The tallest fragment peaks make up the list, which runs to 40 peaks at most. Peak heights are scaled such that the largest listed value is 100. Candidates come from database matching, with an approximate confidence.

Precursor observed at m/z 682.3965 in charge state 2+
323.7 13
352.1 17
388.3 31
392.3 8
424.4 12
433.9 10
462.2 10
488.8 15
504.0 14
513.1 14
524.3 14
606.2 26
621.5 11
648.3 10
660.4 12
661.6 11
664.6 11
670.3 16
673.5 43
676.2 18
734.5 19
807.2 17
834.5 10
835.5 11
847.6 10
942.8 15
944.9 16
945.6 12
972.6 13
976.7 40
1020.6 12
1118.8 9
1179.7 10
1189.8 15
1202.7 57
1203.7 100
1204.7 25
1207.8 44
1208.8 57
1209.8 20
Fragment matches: {"388.3": "y4", "972.6": "y9", "392.3": "b1 +(tmtpro)-S", "621.5": "b3 +TQ", "734.5": "b4 +I", "847.6": "b5 +L", "976.7": "b6 +E", "1118.8": "b8 +AA", "1189.8": "b9 +A", "673.5": "precursor-H2O^2"}
Assignment: (tmtpro)-STQILEAAAR (prob. 99%)
Elemental formula: C52[13C]7H103N15[15N]2O19
Monoisotopic mass: 1362.7792 Da
Precursor error: -0.5 ppm
Bond coverage: 7 of 9
Neutral mass: 1362.778 Da
Residues the ladder does not order: T2-Q3

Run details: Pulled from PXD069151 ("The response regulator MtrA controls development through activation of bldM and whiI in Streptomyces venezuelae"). Sample source (organism): Streptomyces venezuelae. The study asks how the response regulator MtrA controls development in Streptomyces venezuelae, whose deletion mutant is bald on R2YE but sporulates on MYM agar. Wild-type and mtrA deletion strains were grown on MYM or R2YE (without glucose) agar and compared by TMT-multiplexed proteomics. The sample: strain: NRRL B-65442; material: mycelium from agar colonies; time: 5 days; mixed channels: wild type and mtrA deletion, each on MYM agar and R2YE agar; genome: NZ_CP018074.1. Proteins were proteolysed with trypsin. The fragmentation method was CID, and the measurements were made on Orbitrap Eclipse. Fragment tolerance: 0.5 m/z.